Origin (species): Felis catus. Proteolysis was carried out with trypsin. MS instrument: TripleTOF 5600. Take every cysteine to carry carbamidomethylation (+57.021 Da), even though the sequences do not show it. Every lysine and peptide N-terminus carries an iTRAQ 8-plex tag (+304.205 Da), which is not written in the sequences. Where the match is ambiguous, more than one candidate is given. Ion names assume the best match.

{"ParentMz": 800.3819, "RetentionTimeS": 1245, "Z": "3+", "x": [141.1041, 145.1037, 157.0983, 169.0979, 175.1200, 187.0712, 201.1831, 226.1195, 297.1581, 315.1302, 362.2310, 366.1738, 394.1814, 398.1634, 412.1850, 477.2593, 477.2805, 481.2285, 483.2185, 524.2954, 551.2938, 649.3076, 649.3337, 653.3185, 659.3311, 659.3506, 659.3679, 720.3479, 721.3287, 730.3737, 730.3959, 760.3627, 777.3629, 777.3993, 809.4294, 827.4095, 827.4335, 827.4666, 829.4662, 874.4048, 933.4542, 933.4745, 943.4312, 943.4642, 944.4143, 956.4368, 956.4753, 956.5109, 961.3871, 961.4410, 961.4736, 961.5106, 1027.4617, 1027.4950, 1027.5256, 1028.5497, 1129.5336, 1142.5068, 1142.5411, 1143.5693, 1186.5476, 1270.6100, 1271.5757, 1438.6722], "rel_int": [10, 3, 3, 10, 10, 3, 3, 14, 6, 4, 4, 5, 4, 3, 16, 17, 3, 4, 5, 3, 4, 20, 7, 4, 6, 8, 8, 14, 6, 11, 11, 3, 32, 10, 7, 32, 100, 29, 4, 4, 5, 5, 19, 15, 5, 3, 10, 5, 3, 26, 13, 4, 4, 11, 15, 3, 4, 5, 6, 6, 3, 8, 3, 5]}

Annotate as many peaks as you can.
y1 +R (175.1200), y6 (659.3506), y7 +A (730.3737), y8 +P (827.4335), y9 +E (956.4753), y10 +A (1027.5256), y11 +D (1142.5411), y13 +GA (1270.6100), y15 +PA (1438.6722), b1 +G (362.2310), b2 +D (477.2593), b4 +GD (649.3076), b5 +A (720.3479), b6 +G (777.3629), b7 +P (874.4048), b8 +S (961.4410), b10 +PA (1129.5336), b11 +G (1186.5476), y8-18 (809.4294), b8-18 (943.4312), a8 (933.4542), internal-PA (169.0979), internal-DA (187.0712), internal-AGP (226.1195), internal-AGAD (315.1302), internal-PAGADA (483.2185)

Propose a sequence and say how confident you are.
GDGDAGPSPAGADAEPAGGLQER - 0.99

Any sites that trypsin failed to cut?
Zero.

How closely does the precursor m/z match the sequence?
The error is -2.7 ppm relative to the theoretical m/z of 800.3841.